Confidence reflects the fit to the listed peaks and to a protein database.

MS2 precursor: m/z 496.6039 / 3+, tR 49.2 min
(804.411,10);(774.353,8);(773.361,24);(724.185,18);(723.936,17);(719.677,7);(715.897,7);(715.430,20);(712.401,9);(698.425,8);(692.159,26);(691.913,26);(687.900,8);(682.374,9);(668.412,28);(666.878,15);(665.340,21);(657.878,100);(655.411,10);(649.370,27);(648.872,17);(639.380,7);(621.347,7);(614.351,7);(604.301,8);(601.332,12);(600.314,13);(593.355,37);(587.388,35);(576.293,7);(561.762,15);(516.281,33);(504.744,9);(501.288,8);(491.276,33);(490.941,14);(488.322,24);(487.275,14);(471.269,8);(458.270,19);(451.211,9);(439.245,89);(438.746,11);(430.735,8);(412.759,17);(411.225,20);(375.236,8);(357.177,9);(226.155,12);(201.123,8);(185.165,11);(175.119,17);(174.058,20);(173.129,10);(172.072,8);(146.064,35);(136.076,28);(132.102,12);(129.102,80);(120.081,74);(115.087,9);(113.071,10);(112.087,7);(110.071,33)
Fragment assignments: y1 (132.102), y3 (375.236), y4 (488.322), y5 (587.388), y10(2+) (593.355), y11(2+) (657.878), b1 (174.058), b6 (773.361), b7(2+) (451.211), y2-H2O (201.123), y6-NH3 (698.425), y8-NH3(2+) (471.269), y11-H2O(2+) (648.872), y11-NH3(2+) (649.370), a1 (146.064), imm R-NH3 (112.087)
Assignment: [Acetyl]-MEARDKQVLRSL (firm)
Formula: C62H110N20O20S | Cleavages seen: 7 of 11 | Protein match: Death domain-containing protein CRADD (CRADD, P78560) | Protein's organism: Homo sapiens | Neutral mass: 1486.790 Da | Order not fixed by the main ion series: A3-K6, R10-S11

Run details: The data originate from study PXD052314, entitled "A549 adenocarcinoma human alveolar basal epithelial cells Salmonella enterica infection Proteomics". Species listed for the study: Escherichia coli and Homo sapiens. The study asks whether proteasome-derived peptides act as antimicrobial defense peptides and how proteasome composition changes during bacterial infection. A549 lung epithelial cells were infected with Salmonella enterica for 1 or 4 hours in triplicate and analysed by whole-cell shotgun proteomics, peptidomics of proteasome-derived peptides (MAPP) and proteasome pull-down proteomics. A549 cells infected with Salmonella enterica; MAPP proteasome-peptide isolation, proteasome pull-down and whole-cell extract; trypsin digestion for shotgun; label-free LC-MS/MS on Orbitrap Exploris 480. Sample conditions: strain: A549; material: cells. No digest: the peptides were measured without adding a protease. Mass spectrometer: Orbitrap Exploris 480. Fragmentation method: HCD.